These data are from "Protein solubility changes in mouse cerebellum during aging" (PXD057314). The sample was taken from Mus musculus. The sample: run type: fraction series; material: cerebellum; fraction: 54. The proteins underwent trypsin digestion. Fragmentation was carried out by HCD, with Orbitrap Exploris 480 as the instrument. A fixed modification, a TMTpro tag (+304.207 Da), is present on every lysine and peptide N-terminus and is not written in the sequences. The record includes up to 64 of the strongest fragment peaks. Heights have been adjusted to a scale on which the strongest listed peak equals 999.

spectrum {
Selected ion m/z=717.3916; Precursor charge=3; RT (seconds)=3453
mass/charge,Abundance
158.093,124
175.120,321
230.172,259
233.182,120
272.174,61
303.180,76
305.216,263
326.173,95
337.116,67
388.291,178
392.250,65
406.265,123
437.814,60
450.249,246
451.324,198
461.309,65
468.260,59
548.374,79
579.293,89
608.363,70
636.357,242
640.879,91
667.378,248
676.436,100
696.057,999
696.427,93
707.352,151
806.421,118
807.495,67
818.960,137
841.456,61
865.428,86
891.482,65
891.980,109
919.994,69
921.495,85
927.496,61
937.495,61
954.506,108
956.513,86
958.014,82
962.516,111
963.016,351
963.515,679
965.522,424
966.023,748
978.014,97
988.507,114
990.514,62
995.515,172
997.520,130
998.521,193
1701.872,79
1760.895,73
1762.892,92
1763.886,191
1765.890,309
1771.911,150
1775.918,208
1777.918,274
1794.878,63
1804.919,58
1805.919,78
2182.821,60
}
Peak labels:
158.093 y1-NH3
175.120 y1
303.180 y2
305.216 whole tag
406.265 b1
450.249 y3
579.293 y4
608.363 a3
636.357 b3
696.057 precursor-CH4SO^3
707.352 y5
806.421 y6
Potential peptides:
- TTEM(+15.99)EKVQEFQR - 0.99
PTMs: oxidation on M4; Molecular formula: C80[13C]14H154N20[15N]4O30S; Theoretical neutral mass: 2149.1334 Da; Intensity explained: 27%; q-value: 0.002; From protein: RalA-binding protein 1 (Ralbp1, Q62172); Residues: 294-305; Organism: Mus musculus; Precursor neutral mass: 2149.153 Da; Order not shown by the fragments: T2-E3, M4-K6